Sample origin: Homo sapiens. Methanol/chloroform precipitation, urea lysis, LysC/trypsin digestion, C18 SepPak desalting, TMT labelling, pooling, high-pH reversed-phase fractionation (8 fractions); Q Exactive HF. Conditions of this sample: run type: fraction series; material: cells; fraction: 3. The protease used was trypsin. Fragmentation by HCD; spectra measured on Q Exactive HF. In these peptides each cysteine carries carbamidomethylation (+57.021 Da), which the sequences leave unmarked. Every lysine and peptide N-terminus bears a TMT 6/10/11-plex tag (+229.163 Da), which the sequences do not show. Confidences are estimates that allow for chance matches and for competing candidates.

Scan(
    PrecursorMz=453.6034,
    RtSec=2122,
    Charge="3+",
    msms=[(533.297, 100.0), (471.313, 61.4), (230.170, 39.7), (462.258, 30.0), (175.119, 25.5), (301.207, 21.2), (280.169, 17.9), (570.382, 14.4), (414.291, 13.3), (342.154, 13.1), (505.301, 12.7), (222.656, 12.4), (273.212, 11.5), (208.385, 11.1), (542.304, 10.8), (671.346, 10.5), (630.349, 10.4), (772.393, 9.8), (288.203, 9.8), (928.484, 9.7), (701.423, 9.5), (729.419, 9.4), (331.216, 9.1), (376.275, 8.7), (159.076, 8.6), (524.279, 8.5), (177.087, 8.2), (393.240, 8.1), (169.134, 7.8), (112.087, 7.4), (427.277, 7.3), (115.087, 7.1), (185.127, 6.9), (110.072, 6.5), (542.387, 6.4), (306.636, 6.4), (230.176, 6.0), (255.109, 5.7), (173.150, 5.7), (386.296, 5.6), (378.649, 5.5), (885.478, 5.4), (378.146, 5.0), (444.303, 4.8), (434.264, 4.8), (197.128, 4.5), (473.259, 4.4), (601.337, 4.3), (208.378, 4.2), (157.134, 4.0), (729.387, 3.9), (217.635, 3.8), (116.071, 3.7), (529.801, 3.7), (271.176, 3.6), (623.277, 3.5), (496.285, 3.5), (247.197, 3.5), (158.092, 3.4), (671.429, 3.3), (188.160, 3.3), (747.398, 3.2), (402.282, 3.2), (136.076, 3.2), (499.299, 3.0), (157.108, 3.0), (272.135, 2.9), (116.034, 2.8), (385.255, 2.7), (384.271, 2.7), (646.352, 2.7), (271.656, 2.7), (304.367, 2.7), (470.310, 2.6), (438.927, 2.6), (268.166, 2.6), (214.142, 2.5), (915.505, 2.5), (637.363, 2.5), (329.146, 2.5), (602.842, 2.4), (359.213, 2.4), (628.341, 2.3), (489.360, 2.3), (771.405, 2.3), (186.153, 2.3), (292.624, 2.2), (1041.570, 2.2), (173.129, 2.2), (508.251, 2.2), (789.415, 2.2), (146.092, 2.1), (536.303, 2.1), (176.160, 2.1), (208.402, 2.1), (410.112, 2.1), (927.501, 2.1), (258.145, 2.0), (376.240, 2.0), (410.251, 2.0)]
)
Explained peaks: 471.313 (b3); 230.170 (whole tag); 175.119 (y1); 301.207 (b1); 280.169 (y4 2+); 570.382 (b4); 414.291 (b2); 222.656 (y3 2+); 273.212 (a1); 542.304 (y4-NH3); 671.346 (y5-NH3); 772.393 (y6-NH3); 288.203 (y2); 928.484 (y8-NH3); 112.087 (imm. R-NH3); 427.277 (y3-NH3); 542.387 (a4); 386.296 (a2); 444.303 (y3); 473.259 (y8 2+); 529.801 (y9 2+); 271.176 (y2-NH3); 158.092 (y1-NH3); 671.429 (b5); 157.108 (y1-H2O); 271.656 (y4-NH3 2+); 214.142 (y3-NH3 2+); 915.505 (b7); 771.405 (y6-H2O); 1041.570 (y9-NH3); 789.415 (y6); 536.303 (b8 2+); 927.501 (y8-H2O); 258.145 (int GVT)
Proposed sequence: ALGVTEDRLR, 0.99
Formula: C55[13C]4H104N17[15N]O18
Monoisotopic mass: 1357.7881 Da
Precursor mass error: +0.2 ppm
Share of listed intensity explained: 44%
Cleavages seen: 9 of 9
Protein: Mitochondrial proton/calcium exchanger protein (LETM1, O95202)
Protein positions: 386-395
Organism: Homo sapiens
Residues the ladder does not order: none